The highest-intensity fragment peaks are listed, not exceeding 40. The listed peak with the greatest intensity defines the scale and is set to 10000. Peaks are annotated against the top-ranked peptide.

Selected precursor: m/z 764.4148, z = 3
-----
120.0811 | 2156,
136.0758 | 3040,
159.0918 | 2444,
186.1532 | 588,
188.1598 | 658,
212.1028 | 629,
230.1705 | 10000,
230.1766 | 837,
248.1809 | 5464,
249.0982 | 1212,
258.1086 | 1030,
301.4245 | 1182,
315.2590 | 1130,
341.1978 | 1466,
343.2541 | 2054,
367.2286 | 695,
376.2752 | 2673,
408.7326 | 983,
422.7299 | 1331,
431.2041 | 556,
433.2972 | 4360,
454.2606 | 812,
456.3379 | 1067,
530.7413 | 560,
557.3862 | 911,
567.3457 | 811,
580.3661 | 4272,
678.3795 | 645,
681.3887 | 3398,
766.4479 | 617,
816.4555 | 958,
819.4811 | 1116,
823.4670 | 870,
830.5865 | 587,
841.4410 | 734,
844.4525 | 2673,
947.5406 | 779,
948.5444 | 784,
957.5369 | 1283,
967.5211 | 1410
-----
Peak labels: 376.2752: y1, 433.2972: y2, 580.3661: y3, 766.4479: y4, 823.4670: y5, 967.5211: y7, 678.3795: b4, 841.4410: b5, 120.0811: imm. F, 136.0758: imm. Y, 159.0918: imm. W, 230.1705: cleaved tag
Matches: {"[TMT6plex]-Q[Ammonia-loss]HLSYLQEIGSGWFGK[TMT6plex]": 0.75}
Observed mass: 2290.223 Da

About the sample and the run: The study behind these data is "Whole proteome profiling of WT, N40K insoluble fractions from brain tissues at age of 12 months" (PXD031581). Organism of origin: Mus musculus. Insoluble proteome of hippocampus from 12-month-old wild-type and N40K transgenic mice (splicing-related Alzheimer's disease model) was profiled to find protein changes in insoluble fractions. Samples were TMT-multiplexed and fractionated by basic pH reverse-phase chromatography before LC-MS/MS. Sample conditions: run type: fraction series; material: hippocampus; time: 12 months of age; extract: RIPA-insoluble fraction (8 M urea, 2% SDS); tmt mix: wild type and N40K transgenic; fraction: 33. Proteolysis: trypsin. Peptides were fragmented with HCD and the spectra were recorded on Q Exactive HF.